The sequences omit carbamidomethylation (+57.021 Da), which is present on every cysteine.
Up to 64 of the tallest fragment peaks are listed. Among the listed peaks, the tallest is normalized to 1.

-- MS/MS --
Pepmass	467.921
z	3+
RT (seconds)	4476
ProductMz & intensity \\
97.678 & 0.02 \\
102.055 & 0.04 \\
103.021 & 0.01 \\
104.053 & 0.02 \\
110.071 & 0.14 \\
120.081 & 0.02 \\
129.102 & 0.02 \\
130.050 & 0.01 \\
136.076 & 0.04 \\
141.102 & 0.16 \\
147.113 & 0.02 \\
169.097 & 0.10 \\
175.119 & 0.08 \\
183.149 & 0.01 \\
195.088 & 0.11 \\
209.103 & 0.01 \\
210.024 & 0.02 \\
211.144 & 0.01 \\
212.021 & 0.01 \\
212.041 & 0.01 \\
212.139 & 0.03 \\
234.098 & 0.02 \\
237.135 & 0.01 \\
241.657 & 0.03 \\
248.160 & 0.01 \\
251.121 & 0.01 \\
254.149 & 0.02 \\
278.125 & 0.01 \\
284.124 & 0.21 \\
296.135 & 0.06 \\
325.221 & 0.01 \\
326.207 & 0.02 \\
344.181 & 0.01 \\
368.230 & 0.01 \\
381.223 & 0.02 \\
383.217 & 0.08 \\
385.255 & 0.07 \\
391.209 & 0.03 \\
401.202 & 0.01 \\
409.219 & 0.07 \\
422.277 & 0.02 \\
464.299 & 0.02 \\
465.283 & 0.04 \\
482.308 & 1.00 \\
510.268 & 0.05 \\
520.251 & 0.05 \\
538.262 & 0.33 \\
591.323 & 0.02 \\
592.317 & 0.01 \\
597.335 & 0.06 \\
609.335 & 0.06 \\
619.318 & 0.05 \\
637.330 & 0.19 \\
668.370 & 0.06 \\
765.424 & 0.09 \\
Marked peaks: 482.308 = y4; 538.262 = b5; 284.124 = internal PAD; 637.330 = b6; 141.102 = internal PA-CO; 110.071 = imm H; 195.088 = b2; 169.097 = internal PA; 765.424 = y7; 175.119 = y1; 383.217 = y7 2+; 385.255 = y3; 409.219 = b4; 609.335 = a6; 597.335 = y5; 296.135 = b3; 668.370 = y6; 520.251 = b5-H2O; 510.268 = a5; 619.318 = b6-H2O; 102.055 = imm E; 465.283 = y4-NH3; 391.209 = b4-H2O; 241.657 = y4 2+; 464.299 = y4-H2O; 381.223 = a4; 401.202 = internal GTLE; 211.144 = internal PL; 278.125 = b3-H2O; 183.149 = internal PL-CO; 368.230 = y3-NH3; 344.181 = internal TLE
First choice: HGTLEVPADPPLR (near certain, 99%)
Calculated mass: 1400.7412 Da
Bond coverage: 10 of 12
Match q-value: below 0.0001
Source protein: Pentacotripeptide-repeat region of PRORP domain-containing protein (LtaPh_2017200, A0A640KET7)
Protein's organism: Leishmania tarentolae
Residues whose order the peaks leave open: H1-G2, P11-L12

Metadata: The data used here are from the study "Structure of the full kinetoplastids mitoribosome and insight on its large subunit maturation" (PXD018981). Organisms in this study: Leishmania tarentolae and Trypanosoma cruzi cruzi. Digestion protease: trypsin. Instrument: Q Exactive, HCD.